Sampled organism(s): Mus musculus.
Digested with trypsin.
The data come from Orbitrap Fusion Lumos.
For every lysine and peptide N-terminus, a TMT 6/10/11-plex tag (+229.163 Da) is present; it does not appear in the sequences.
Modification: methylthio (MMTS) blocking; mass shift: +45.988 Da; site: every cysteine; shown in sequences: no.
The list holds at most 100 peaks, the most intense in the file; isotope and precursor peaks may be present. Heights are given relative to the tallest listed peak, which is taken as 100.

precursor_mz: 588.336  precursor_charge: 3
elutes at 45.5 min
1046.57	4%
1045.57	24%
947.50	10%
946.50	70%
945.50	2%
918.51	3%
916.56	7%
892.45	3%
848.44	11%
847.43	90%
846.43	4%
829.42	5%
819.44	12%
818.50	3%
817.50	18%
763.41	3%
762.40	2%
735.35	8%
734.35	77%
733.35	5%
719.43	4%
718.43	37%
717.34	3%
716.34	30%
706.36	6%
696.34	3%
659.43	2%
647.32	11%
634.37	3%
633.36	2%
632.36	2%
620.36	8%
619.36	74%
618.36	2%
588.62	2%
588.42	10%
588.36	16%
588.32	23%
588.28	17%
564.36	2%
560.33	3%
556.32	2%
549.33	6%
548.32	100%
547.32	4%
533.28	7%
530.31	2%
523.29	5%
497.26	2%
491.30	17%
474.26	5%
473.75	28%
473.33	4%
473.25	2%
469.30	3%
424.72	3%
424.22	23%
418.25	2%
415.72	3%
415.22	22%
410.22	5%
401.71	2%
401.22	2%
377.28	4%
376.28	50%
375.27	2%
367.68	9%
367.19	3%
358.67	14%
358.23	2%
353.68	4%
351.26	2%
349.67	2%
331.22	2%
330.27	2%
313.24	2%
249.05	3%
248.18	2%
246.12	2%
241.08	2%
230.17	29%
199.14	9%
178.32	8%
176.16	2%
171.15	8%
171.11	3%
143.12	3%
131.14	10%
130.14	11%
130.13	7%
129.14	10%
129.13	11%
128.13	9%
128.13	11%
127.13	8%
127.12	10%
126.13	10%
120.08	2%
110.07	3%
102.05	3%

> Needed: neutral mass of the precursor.
It is 1761.986 Da, since (m/z − 1.00728) × 3 gives that value.

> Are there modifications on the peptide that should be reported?
Yes. To report: deamidation on N12.

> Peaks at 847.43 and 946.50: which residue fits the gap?
The difference is 99.07, which corresponds to valine (V), residue mass 99.07.

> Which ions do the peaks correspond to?
m/z 126.13: tag reporter
m/z 127.12: tag reporter
m/z 127.13: tag reporter
m/z 128.13: tag reporter
m/z 128.13: tag reporter
m/z 129.13: tag reporter
m/z 129.14: tag reporter
m/z 130.13: tag reporter
m/z 130.14: tag reporter
m/z 131.14: tag reporter
m/z 143.12: internal VA-CO
m/z 171.11: internal VA
m/z 171.15: internal VV-CO
m/z 199.14: internal VV
m/z 230.17: whole tag
m/z 331.22: b1
m/z 376.28: y1
m/z 377.28: y1 M+1
m/z 418.25: b2
m/z 491.30: y2
m/z 530.31: y3-H2O
m/z 533.28: b3
m/z 548.32: y3
m/z 549.33: y3 M+1
m/z 619.36: y4
m/z 620.36: y4 M+1
m/z 647.32: b4
m/z 706.36: a5
m/z 716.34: b5-H2O
m/z 717.34: b5-H2O M+1
m/z 718.43: y5
m/z 719.43: y5 M+1
m/z 734.35: b5
m/z 735.35: b5 M+1
m/z 817.50: y6
m/z 818.50: y6 M+1
m/z 819.44: a6
m/z 829.42: b6-H2O
m/z 847.43: b6
m/z 848.44: b6 M+1
m/z 916.56: y7
m/z 918.51: a7
m/z 946.50: b7
m/z 947.50: b7 M+1
m/z 1045.57: b8
m/z 1046.57: b8 M+1

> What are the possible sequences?
TSDNSIVVVAGN[Deamidated]K (prob. 99%)